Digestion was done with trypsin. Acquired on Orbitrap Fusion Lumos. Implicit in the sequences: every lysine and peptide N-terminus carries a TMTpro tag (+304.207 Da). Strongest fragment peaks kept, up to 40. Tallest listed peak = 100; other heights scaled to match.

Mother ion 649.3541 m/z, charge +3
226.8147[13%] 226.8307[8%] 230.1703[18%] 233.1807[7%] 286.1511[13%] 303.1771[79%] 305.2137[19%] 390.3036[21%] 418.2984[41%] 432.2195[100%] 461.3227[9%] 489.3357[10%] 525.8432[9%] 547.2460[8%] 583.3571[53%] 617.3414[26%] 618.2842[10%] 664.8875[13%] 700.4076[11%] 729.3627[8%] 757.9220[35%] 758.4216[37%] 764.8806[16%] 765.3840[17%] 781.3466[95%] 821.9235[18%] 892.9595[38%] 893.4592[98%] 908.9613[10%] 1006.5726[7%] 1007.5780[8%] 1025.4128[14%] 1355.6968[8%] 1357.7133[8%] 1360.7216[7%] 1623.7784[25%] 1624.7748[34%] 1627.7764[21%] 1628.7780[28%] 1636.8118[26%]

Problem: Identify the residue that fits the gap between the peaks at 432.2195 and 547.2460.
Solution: Gap of 115.0265 observed, consistent with residue mass 115.0269 for aspartate (D).

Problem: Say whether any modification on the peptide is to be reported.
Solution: Negative.

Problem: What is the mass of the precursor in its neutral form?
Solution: Neutral mass: 1945.040 Da; formula: (m/z − 1.00728) × 3.

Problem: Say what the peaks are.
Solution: y(2) at 303.1771 | y(3) at 432.2195 | y(4) at 547.2460 | y(5) at 618.2842 | y(6) at 781.3466 | y(8) at 1025.4128 | y(9)^2 at 729.3627 | y(10)^2 at 764.8806 | b(1) at 418.2984 | b(2) at 489.3357 | b(3)^2 at 461.3227 | b(4)^2 at 525.8432 | b(5)^2 at 583.3571 | b(6)^2 at 664.8875 | b(7)^2 at 700.4076 | b(8)^2 at 757.9220 | y(2)-NH3 at 286.1511 | a(1) at 390.3036 | tag ion at 305.2137 | b(8)^2+i at 758.4216 | y(10)^2+i at 765.3840

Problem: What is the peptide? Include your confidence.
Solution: IAKEDYADEQR
Confidence in the match: confident, 99%

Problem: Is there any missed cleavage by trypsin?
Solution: Missed cleavage count: 1; located after K3.

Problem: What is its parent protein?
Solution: Uncharacterized protein (Bd3304, Q6MI66), residues 222 to 232.

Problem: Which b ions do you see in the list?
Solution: b1, b2, b3, b4, b5, b6, b7 and b8.